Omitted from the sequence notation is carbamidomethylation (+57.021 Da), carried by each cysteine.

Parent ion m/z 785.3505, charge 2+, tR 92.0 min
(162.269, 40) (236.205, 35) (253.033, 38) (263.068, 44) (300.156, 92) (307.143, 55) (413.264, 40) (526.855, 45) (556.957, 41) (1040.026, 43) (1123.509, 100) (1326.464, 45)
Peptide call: LADM(+15.99)PADEAAVYCK
Posterior probability: 60%
Identified fragments: y(10) (1123.509) | b(3) (300.156) | y(2) (307.143)

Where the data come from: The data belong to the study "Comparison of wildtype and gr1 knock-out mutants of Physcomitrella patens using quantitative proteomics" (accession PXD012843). Source organism: Physcomitrium patens. The study asks how loss of the plastid/mitochondrial glutathione reductase GR1 affects the moss proteome and redox balance. Wild-type background (redox sensor line) and gr1 knockout protonema were metabolically labelled with 15N and mixed, under low light or after 1 h of high light, with one label swap per light condition. Conditions of this sample: material: protonema; treatment: high light; time: 1 h; mixed genotypes: wild type background (plastid roGFP2 sensor line) and gr1 knockout. Proteolytic enzyme: trypsin. The fragmentation method was HCD, and the measurements were made on Q Exactive.